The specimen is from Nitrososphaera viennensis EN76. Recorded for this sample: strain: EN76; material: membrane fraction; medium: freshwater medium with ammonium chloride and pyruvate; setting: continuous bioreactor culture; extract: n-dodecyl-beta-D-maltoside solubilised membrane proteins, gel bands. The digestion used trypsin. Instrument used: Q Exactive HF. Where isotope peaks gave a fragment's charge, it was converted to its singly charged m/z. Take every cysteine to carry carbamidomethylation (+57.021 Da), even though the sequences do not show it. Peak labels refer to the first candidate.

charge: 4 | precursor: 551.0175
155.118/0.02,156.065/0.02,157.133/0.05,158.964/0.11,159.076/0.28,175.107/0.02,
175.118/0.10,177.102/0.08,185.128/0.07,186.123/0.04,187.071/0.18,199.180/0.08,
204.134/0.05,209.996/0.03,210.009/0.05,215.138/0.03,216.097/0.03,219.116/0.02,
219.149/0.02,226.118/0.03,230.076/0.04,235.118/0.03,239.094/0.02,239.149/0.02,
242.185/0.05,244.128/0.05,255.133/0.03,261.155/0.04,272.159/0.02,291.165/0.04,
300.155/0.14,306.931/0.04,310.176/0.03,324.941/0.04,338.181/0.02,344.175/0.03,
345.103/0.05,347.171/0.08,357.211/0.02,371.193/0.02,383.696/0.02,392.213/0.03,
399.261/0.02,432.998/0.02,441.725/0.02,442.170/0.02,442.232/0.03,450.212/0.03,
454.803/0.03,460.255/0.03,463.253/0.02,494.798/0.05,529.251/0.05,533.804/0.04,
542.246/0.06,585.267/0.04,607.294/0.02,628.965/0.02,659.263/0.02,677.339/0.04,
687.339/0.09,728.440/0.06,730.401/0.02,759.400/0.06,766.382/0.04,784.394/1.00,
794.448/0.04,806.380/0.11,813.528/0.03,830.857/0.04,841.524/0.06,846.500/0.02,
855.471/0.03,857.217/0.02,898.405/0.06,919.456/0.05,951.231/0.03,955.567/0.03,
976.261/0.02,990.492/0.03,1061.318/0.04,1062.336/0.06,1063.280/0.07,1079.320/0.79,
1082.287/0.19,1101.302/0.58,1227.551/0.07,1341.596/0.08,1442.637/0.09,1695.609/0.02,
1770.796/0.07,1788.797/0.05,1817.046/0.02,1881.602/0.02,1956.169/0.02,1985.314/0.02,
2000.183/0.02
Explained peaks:
a2 159.076
y2-H2O 186.123
b2 187.071
y2 204.134
a3 272.159
y3 291.165
b3 300.155
y7 2+ 344.175
internal NDD 345.103
b6-H2O 2+ 371.193
y8-H2O 2+ 383.696
y4 392.213
y9 2+ 442.232
internal IKW[Dioxidation] 460.255
y5 463.253
y7 687.339
b6 759.400
y8-H2O 766.382
y8 784.394
y15 2+ 830.857
y12 1227.551
y13 1341.596
y14 1442.637
y16-H2O 1770.796
y16 1788.797
Potential peptides:
1) DALIKW[Dioxidation]TNDDNVPHSATSGK	0.90
Chemical formula: C93H145N27O35
Bonds covered: 14 of 19
Protein match: Blue (Type 1) copper domain-containing protein (NVIE_029580, A0A060HUZ2)
Residues: 100-119
Precursor neutral mass: 2200.041 Da